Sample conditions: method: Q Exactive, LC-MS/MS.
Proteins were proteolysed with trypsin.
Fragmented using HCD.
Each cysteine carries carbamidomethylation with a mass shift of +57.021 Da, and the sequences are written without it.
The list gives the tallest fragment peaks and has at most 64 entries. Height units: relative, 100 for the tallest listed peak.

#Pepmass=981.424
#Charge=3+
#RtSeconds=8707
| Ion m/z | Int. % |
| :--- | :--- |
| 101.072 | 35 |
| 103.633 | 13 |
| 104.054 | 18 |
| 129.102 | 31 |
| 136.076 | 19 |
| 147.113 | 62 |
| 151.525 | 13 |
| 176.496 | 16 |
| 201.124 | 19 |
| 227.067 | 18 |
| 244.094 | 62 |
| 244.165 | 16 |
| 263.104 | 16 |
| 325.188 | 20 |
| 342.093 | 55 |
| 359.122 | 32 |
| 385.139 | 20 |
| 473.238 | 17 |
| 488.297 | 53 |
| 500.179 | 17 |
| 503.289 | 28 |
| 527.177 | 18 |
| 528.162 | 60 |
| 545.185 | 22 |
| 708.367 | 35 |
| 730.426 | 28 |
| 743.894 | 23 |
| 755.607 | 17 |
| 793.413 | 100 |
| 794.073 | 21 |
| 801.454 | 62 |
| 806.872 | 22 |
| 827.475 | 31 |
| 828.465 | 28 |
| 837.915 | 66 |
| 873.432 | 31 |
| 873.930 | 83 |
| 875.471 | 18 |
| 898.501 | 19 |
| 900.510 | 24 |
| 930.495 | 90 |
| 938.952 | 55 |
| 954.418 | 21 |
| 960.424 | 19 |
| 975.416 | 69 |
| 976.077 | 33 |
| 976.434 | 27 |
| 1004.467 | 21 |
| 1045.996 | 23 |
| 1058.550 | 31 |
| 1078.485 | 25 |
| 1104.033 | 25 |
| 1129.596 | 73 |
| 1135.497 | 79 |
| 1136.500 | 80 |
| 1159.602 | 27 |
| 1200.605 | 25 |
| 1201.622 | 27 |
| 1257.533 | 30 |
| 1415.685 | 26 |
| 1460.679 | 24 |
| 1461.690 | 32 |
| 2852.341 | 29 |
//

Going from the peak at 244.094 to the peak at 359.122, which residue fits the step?
Difference 115.028, in line with aspartate (D) (residue mass 115.027).

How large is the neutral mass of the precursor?
2941.250 Da [(m/z − 1.00728) × 3].

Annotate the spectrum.
a1 = 101.072 | immonium M = 104.054 | y1-H2O = 129.102 | y1 = 147.113 | b2-NH3 = 227.067 | b2 = 244.094 | b3-NH3 = 342.093 | b3 = 359.122 | y4 = 488.297 | b5-H2O = 527.177 | b5-NH3 = 528.162 | b5 = 545.185 | y13++ = 708.367 | y6 = 730.426 | y14++ = 743.894 | y7 = 801.454 | y16++ = 837.915 | y17++ = 873.432 | y8 = 930.495 | y18++ = 938.952 | p-H2O+++ = 975.416 | y19++ = 1004.467 | y9 = 1058.550 | y10 = 1129.596 | y21++ = 1135.497

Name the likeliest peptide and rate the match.
QDDADQDM[Oxidation]MMAGMASQAAQEAEINARK
Conf.: 0.85
Runners-up: QDDADQDMM[Oxidation]MAGMASQAAQEAEINARK - 0.15

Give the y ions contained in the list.
y1, y4, y6, y7, y8, y9, y10, y13, y14, y16, y17, y18, y19 and y21.

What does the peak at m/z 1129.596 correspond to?
mz=1129.596; ion=y10; description=the last 10 residues (AQEAEINARK), charge 1+

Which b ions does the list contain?
b2, b3 and b5.